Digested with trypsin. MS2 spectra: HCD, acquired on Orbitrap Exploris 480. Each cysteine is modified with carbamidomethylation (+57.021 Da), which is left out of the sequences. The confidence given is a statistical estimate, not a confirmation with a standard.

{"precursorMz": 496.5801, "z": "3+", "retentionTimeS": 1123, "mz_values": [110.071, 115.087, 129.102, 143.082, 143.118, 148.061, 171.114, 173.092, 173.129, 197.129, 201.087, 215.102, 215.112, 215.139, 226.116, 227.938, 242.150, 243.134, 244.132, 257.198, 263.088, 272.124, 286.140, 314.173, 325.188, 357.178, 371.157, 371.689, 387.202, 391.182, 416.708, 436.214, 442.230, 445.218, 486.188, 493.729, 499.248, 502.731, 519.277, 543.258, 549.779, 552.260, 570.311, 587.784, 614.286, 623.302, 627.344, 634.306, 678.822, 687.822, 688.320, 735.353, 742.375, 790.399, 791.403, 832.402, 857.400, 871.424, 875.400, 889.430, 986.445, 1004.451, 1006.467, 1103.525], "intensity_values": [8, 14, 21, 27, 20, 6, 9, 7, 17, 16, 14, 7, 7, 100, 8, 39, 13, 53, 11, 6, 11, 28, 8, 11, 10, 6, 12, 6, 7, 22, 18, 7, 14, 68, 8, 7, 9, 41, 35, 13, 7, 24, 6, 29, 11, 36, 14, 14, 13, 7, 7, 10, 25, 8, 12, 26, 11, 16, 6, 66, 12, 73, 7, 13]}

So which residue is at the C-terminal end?
Glutamate (E).

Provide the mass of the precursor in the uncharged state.
In daltons, 1486.718, from (m/z − 1.00728) × 3.

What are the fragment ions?
y(1) +E	148.06
y(2) +D	263.09
y(3) +K	391.18
y(4) +K	519.28
y(5) +D	634.31
y(6) +T	735.35
y(7) +P	832.40
y(7) 2+	416.71
y(8) +G	889.43
y(8) 2+	445.22
y(9) +D	1004.45
y(9) 2+	502.73
y(10) +V	1103.53
y(10) 2+	552.26
y(11) 2+ +A	587.78
y(12) 2+ +A	623.30
y(13) 2+ +Q[+0.9840]	687.82
b(2) +LQ[+0.9840]	243.13
b(3) +A	314.17
y(8)-H2O	871.42
y(8)-H2O 2+	436.21
y(9)-H2O	986.45
y(9)-H2O 2+	493.73
y(10)-H2O 2+	543.26
y(13)-H2O 2+	678.82
a(2)	215.14
AA-CO internal	115.09
AA internal	143.08
AV-CO internal	143.12
AV internal	171.11
Q[+0.9840]A-CO internal	173.09
Q[+0.9840]A internal	201.09
VD internal	215.10
AAV internal	242.15
KK internal	257.20
Q[+0.9840]AA internal	272.12
AVD internal	286.14
AAVD internal	357.18
DGPT internal	371.16
PTDK internal	442.23
y(13) 2+ isotope	688.32

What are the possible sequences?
{"LQ[+0.9840]AAVDGPTDKKDE": 0.99}

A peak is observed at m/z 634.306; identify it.
Ion y(5) is the peak at m/z 634.306: the last 5 residues (DKKDE), charge 1+.